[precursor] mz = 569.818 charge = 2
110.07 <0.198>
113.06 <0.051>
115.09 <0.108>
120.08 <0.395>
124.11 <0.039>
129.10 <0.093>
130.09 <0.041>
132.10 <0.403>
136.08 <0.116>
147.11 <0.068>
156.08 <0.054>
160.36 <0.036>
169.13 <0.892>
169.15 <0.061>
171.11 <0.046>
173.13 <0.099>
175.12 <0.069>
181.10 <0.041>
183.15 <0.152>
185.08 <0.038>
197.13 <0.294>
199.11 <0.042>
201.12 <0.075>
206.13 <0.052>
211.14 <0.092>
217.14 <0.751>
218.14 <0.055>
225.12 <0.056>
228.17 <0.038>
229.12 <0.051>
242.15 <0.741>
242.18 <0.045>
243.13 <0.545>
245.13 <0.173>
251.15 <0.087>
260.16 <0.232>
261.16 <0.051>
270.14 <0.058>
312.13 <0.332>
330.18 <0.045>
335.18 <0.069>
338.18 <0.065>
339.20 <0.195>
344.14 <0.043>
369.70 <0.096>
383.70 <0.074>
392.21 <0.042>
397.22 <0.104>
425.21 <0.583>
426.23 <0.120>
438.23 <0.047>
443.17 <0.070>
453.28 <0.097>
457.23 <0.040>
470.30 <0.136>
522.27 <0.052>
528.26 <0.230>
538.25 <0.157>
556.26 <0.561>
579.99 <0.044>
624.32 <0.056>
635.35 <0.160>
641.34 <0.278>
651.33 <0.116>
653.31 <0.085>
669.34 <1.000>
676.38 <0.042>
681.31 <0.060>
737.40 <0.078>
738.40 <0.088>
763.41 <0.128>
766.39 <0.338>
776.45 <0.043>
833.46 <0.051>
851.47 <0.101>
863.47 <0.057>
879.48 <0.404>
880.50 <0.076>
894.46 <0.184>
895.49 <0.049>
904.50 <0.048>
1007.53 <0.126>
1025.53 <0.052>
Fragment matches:
- 132.10: y1+ +I
- 260.16: y2+ +Q
- 470.30: y4+ +PI
- 245.13: b2+ +LM
- 556.26: b5+ +SSH
- 669.34: b6+ +L
- 335.18: b6++
- 766.39: b7+ +P
- 383.70: b7++
- 879.48: b8+ +I
- 1007.53: b9+ +Q
- 242.15: y2-H2O+
- 243.13: y2-NH3+
- 453.28: y4-NH3+
- 538.25: b5-H2O+
- 651.33: b6-H2O+
- 217.14: a2+
- 528.26: a5+
- 641.34: a6+
- 183.15: internal-LP-CO
- 211.14: internal-LP
- 251.15: internal-HL
- 312.13: internal-SSH
- 338.18: internal-SHL
- 339.20: internal-PIQ
- 425.21: internal-SSHL
- 443.17: internal-MSSH
- 110.07: H immonium
Proposed peptide: LMSSHLPIQI, very high, 99%
Mods: none
Formula: C51H87N13O14S
Explained intensity: 62%
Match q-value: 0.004
From protein: Sulfotransferase 2B1 (SULT2B1, O00204)
Location: 121-130
Organism: Homo sapiens
Measured neutral mass: 1137.621 Da
Termini: one end was not made by the enzyme
Order not shown by the fragments: L1-M2, S3-H5

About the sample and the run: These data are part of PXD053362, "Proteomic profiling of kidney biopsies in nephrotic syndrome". Sample origin: Homo sapiens. Experimental condition: material: laser-microdissected kidney biopsy tissue (FFPE); clinical group: idiopathic nephrotic syndrome. Protein digestion was performed with trypsin. How were the spectra acquired? On Orbitrap Exploris 480, using HCD.